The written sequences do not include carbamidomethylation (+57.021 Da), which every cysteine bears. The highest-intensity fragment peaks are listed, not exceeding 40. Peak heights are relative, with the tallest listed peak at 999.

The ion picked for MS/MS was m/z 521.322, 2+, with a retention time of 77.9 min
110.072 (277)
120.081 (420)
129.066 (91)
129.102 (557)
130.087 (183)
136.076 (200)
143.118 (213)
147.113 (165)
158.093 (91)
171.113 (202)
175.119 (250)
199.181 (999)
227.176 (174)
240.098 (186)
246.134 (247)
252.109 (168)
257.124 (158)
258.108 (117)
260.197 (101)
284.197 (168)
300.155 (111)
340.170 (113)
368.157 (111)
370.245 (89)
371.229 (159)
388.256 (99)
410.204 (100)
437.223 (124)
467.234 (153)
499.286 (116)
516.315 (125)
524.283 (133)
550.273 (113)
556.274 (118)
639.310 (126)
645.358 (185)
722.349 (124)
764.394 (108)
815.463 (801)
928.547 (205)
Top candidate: ILGLEQQLK
Reliability: 99%
Not ruled out: none
Monoisotopic mass: 1040.6230 Da | Matched intensity: 63% | Bonds covered: 8 of 8 | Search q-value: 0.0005 | From protein: Cingulin (Cgn, P59242) | Protein positions: 727-735
Fragment matches: 147.113 y1 | 260.197 y2 | 388.256 y3 | 516.315 y4 | 645.358 y5 | 815.463 y7 | 928.547 y8 | 227.176 b2 | 284.197 b3 | 129.102 y1-H2O | 130.087 y1-NH3 | 370.245 y3-H2O | 371.229 y3-NH3 | 499.286 y4-NH3 | 199.181 a2 | 143.118 internal-LG-CO | 171.113 internal-LG | 240.098 internal-EQ-H2O | 257.124 internal-QQ | 258.108 internal-EQ | 300.155 internal-GLE

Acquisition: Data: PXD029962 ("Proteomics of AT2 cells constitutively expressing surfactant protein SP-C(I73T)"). The sample analysed here came from Mus musculus. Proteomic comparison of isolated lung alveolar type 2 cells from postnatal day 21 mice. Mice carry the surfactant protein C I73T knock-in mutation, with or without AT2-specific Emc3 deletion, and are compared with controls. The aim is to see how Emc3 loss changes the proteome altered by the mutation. Sample details: strain: C57BL/6J; material: isolated lung alveolar type 2 cells; genotype: Sftpc I73T knock-in (I73T/CreERT). enzyme=trypsin. Mass spectrometer Q Exactive HF, fragmentation HCD.